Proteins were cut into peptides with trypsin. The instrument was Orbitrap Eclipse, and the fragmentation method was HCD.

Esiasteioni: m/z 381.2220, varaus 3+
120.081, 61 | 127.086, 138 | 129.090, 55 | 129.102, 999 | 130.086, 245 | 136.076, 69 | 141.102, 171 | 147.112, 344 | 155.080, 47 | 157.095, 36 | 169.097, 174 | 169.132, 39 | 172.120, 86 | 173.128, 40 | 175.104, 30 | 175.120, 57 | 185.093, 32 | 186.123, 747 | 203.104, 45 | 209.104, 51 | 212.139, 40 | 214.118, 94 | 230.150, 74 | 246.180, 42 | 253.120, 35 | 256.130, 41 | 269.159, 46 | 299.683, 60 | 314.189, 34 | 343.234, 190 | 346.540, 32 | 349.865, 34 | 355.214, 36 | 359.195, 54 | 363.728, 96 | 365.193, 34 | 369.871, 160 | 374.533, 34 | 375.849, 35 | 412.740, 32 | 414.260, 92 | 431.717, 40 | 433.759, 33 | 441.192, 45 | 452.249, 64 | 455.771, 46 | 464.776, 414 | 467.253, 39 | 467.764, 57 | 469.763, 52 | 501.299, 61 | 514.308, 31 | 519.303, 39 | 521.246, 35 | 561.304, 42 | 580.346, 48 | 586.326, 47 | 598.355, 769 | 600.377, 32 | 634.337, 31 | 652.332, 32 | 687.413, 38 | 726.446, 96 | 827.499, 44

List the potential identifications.
* NVTTKPSAPVK (confidence 0.99)

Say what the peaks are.
y1-H2O: 129.10
y1-NH3: 130.09
internal-AP-CO: 141.10
y1: 147.11
internal-PS-CO: 157.10
internal-AP: 169.10
y3^2+: 172.12
internal-PS: 185.09
a2: 186.12
internal-TT: 203.10
internal-TK-H2O: 212.14
b2: 214.12
internal-TK: 230.15
y2: 246.18
internal-PSA: 256.13
y6^2+: 299.68
y3: 343.23
y7-NH3^2+: 355.21
y7^2+: 363.73
internal-PSAPV: 452.25
y9-H2O^2+: 455.77
y9^2+: 464.78
y5: 501.30
y10^2+: 514.31
y6-H2O: 580.35
y6: 598.36
y7: 726.45
y8: 827.50

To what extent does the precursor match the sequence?
theoretical_mz=381.2240; error=-5.3 ppm.

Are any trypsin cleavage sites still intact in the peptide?
No, none.

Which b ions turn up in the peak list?
b2.

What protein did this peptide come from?
E3 ubiquitin-protein ligase RBBP6 (Rbbp6, A0A9J7FVJ3), residues 1351 to 1361.